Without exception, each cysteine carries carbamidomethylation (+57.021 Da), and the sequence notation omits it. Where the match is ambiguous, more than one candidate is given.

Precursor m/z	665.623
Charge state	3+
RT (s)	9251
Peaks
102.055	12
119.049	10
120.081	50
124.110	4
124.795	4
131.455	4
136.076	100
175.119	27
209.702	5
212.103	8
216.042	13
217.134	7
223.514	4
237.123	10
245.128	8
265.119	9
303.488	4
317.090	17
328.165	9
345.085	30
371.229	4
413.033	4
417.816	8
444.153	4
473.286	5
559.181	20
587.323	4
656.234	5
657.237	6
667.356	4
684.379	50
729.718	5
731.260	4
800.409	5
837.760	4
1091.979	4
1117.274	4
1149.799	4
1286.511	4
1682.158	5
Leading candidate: TY(ph)VDPFTYEDPNQAVR
Confidence: 99%
Other contenders: none
Elemental formula: C86H124N21O32P | Calculated monoisotopic mass: 1993.8459 Da | Matched intensity: 79% | Backbone bonds with an ion: 8 of 15 | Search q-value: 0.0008 | Neutral mass: 1993.847 Da | Order taken from the database: T1-Y2, F6-D10, Q13-V15
Interpreted peaks:
mz,ion
175.119,y1
473.286,y4
587.323,y5
684.379,y6
345.085,b2
444.153,b3
559.181,b4
656.234,b5
667.356,y6-NH3
317.090,a2
212.103,PN internal
217.134,PF-CO internal
237.123,TY-CO internal
245.128,PF internal
265.119,TY internal
102.055,imm. E
120.081,imm. F
136.076,imm. Y
216.042,imm. Y(ph)

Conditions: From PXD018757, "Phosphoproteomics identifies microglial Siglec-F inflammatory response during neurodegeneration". Taxon: Mus musculus. Recorded for this sample: method: TMT labelled, phosphopeptide enrichment, LC-MS/MS; extract: phosphotyrosine enrichment. Digestion of the proteins employed trypsin. Frag. method: HCD.